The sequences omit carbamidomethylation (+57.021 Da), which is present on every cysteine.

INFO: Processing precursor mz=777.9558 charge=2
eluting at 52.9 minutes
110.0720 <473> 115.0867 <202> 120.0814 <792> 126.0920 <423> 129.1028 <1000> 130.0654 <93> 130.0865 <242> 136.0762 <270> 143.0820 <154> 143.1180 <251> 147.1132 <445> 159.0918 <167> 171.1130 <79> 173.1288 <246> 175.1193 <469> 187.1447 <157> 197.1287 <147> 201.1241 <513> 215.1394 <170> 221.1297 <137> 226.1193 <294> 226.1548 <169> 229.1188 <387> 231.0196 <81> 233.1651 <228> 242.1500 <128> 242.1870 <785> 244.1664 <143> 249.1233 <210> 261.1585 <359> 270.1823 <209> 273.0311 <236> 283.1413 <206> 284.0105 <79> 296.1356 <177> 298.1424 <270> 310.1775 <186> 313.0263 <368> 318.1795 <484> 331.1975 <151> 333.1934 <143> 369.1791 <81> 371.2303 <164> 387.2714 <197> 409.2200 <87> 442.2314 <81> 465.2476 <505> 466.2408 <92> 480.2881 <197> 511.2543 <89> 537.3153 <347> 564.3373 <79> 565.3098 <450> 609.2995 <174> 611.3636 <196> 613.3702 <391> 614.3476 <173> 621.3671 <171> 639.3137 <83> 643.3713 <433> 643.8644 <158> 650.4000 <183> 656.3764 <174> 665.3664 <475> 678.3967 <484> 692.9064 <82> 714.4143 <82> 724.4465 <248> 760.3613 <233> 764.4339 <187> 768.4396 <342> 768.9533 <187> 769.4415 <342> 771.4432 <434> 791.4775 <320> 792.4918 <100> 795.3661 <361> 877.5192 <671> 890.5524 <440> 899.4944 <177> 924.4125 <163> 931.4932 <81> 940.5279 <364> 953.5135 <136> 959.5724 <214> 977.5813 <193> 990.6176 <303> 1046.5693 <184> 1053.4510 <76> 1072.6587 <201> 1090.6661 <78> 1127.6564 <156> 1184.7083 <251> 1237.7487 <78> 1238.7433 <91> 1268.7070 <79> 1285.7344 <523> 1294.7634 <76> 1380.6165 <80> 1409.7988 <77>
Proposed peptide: [Acetyl]-KVTGHILVSLFGNK
How sure: confident, 98%
Not ruled out: none in contention
Modified residues: acetylation on the N-terminus; Elemental formula: C72H119N19O19; Share of listed intensity explained: 54%; Bonds covered: 13 of 13; Organism: Homo sapiens; Observed mass: 1553.897 Da
Labelled peaks:
H immonium: 110.0720
F immonium: 120.0814
y1-H2O+: 129.1028
y1-NH3+: 130.0865
a1+: 143.1180
y1+: 147.1132
b1+: 171.1130
internal VT-CO: 173.1288
internal VT: 201.1241
a2+: 242.1870
y2+: 261.1585
b2+: 270.1823
internal TGH: 296.1356
y3+: 318.1795
b3+: 371.2303
internal TGHI: 409.2200
y4+: 465.2476
b9-H2O++: 480.2881
a5+: 537.3153
y10++: 564.3373
b5+: 565.3098
y12++: 643.3713
a6+: 650.4000
y6+: 665.3664
b6+: 678.3967
y13++: 692.9064
y7+: 764.4339
precursor-H2O++: 768.9533
precursor-NH3++: 769.4415
b7+: 791.4775
y8+: 877.5192
b8+: 890.5524
b9-H2O+: 959.5724
b9+: 977.5813
b10-H2O+: 1072.6587
b10+: 1090.6661
y10+: 1127.6564
b11+: 1237.7487
b11+ isotope: 1238.7433
y12-NH3+: 1268.7070
y12+: 1285.7344
b12+: 1294.7634

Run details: Biological source: Homo sapiens. enzyme=trypsin. Precursor fragmentation: HCD.